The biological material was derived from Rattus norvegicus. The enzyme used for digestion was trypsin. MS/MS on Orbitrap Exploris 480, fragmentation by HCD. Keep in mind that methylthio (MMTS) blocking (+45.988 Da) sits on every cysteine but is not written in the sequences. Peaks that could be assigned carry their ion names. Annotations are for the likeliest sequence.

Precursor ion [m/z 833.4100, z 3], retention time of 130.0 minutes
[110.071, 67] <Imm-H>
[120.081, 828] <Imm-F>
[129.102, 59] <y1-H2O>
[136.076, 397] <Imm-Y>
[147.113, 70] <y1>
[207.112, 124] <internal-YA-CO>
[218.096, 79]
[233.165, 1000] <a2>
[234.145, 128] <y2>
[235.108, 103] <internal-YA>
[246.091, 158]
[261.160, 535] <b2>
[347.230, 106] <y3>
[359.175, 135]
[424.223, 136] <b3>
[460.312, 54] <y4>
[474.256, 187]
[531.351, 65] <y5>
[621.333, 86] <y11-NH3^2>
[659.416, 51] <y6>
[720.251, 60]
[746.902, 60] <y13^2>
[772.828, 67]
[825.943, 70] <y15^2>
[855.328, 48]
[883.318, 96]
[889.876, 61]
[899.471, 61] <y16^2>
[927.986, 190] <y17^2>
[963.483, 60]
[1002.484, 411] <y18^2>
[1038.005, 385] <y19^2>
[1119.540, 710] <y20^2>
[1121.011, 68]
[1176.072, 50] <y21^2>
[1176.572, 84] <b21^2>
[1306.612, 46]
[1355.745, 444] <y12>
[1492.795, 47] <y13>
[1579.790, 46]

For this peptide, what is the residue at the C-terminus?
Lysine (K).

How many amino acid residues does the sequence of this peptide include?
The peptide has 22 residues.

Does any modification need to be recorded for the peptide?
No reportable modification.

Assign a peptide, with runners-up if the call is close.
FLYACGFASHPDEELLQALLSK (0.99)

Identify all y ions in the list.
y1, y2, y3, y4, y5, y6, y12, y13, y15, y16, y17, y18, y19, y20 and y21.